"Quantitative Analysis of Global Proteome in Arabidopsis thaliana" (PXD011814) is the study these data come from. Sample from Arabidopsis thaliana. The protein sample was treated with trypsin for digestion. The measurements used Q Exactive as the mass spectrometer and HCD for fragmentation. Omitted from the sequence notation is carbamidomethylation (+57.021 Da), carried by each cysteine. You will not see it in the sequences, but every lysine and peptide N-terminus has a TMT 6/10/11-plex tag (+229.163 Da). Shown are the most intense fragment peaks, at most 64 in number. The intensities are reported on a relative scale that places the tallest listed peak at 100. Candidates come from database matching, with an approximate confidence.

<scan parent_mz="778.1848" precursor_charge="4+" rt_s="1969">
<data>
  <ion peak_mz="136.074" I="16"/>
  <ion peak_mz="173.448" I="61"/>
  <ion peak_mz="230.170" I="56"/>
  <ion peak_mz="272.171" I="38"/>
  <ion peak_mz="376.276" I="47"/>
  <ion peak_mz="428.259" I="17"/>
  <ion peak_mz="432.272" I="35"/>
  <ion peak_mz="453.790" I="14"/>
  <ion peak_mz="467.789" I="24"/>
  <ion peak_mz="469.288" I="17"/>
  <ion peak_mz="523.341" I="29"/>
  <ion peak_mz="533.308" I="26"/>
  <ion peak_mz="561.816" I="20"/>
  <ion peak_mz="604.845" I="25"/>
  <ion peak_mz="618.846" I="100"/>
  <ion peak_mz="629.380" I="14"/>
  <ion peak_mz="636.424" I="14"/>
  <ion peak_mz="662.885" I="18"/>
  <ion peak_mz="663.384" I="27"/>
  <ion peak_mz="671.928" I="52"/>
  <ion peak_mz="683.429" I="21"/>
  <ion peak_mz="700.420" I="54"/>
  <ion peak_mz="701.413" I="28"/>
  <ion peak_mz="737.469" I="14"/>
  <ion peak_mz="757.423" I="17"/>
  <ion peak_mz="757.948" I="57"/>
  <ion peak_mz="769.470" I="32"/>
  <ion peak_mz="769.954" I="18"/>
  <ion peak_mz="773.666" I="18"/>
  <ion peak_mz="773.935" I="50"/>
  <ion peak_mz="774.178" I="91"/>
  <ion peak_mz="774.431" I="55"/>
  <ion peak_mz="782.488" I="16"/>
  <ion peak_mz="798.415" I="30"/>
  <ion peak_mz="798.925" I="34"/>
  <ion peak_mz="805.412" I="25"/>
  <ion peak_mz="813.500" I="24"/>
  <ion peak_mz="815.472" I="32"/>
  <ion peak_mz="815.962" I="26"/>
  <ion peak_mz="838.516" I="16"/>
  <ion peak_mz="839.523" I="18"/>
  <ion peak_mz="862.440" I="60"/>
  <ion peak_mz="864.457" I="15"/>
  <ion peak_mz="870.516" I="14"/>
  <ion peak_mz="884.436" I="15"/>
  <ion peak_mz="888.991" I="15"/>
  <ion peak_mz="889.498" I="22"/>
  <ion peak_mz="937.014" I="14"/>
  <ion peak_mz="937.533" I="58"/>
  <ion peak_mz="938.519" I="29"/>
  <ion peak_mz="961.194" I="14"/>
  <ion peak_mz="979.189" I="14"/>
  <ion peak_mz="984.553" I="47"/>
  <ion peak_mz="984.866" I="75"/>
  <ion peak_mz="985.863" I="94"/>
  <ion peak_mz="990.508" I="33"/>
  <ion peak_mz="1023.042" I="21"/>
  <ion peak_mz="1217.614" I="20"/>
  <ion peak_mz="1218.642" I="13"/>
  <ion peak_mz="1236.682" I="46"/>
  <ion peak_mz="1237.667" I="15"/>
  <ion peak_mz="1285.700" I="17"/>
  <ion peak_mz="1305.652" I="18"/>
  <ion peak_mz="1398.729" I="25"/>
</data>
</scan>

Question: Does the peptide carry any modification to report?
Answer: No modifications to list.

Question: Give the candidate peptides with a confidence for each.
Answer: KFEAMGNPFDGDKFTTLFK
How sure: 99%

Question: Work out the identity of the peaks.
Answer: 376.276 -> y1 | 523.341 -> y2 | 636.424 -> y3 | 737.469 -> y4 | 838.516 -> y5 | 671.928 -> y7^2 | 757.948 -> y9^2 | 815.472 -> y10^2 | 888.991 -> y11^2 | 937.533 -> y12^2 | 1023.042 -> y14^2 | 432.272 -> b3^2 | 467.789 -> b4^2 | 533.308 -> b5^2 | 561.816 -> b6^2 | 1236.682 -> b7 | 618.846 -> b7^2 | 798.415 -> b10^2 | 884.436 -> b12^2 | 1237.667 -> b16^2 | 1218.642 -> b7-H2O | 1285.700 -> b17-NH3^2 | 773.666 -> precursor-H2O^4 | 773.935 -> precursor-NH3^4 | 230.170 -> whole tag | 889.498 -> y11^2 isotope